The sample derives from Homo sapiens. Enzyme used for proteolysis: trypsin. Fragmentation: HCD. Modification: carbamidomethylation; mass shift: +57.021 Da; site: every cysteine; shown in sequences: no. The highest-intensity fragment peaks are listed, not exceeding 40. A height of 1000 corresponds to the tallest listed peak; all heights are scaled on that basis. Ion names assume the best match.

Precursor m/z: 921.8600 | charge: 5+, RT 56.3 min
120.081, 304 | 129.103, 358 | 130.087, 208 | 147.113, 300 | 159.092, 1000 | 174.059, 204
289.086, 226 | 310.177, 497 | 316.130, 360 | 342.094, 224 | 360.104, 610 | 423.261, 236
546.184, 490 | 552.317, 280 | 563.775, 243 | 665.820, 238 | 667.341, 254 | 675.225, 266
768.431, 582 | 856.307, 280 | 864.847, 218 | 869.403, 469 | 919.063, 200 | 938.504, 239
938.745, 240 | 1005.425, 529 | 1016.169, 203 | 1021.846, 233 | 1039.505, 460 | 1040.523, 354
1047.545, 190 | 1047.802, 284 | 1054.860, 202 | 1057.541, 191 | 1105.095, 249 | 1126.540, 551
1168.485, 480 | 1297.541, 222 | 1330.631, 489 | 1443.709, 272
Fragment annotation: y10 at 1126.540; y2 at 310.177; y12 at 1330.631; y7 at 869.403; y9 at 1039.505; y1-H2O at 129.103; imm(F) at 120.081; y1 at 147.113; y4 at 552.317; b7 at 856.307; y13 at 1443.709; y5 at 667.341; y10²⁺ at 563.775; y12²⁺ at 665.820; b26³⁺ at 1021.846; b2 at 289.086; y1-NH3 at 130.087; b1 at 174.059; b27³⁺ at 1054.860; y19²⁺ at 1057.541
Proposed sequence: [Acetyl]-MDMGNQHPSISRLQEIQKEVKSVEQQVIGFSGLSDDKNYK - probable
Modified residues: acetylation on the N-terminus
Formula: C197H318N56O67S2
Theoretical neutral mass: 4604.2639 Da
Error: -0.1 ppm
Explained intensity: 47%
Cleavages seen: 14 of 39
Organism: Homo sapiens
Measured neutral mass: 4604.264 Da
Order not fixed by the main ion series: M3-H7, P8-K21, S22-Q26, G29-F30, G32-L33, S34-D35, K37-N38